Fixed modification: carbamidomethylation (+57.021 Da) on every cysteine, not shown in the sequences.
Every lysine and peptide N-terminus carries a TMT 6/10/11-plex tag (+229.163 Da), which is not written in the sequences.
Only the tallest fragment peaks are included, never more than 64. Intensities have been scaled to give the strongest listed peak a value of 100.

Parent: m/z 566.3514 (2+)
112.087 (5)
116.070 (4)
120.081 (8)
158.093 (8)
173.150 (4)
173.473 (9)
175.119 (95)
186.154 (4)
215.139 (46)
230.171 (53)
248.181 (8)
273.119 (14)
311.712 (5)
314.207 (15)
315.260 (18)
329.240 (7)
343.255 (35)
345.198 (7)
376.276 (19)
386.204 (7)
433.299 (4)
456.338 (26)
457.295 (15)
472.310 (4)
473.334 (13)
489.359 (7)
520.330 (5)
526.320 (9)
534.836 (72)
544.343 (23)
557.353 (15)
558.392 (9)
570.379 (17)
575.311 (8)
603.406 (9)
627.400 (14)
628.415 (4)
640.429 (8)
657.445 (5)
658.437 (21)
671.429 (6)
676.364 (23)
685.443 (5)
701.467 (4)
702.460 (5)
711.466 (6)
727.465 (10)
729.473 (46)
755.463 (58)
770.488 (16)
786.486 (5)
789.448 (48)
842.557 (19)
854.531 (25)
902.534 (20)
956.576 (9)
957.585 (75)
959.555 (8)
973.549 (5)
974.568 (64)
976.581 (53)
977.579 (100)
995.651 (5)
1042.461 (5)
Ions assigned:
ion	m/z
y1 +R	175.119
y5	575.311
y6 +T	676.364
y7 +I	789.448
b1 +L	343.255
b2 +I	456.338
b4 +TT	658.437
b5 +A	729.473
b6 +L	842.557
b7 +D	957.585
y1-17	158.093
y2-17	273.119
y3-17	386.204
b4-18	640.429
b5-18	711.466
a1	315.260
R-17 immonium	112.087
cleaved tag	230.171
Candidate: LITTALDR (prob. 99%)
Elemental formula: C47[13C]4H91N12[15N]O15 | Share of listed intensity explained: 40% | Cleavages seen: 7 of 7 | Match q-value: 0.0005 | Observed mass: 1130.688 Da | Order not fixed by the main ion series: none

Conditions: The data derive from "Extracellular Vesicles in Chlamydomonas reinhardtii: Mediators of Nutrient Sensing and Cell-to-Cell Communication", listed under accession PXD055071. The sample was obtained from Chlamydomonas reinhardtii. Experimental condition: material: extracellular vesicles from culture medium. The digesting enzyme was trypsin. Spectra from Orbitrap Fusion, fragmentation method HCD.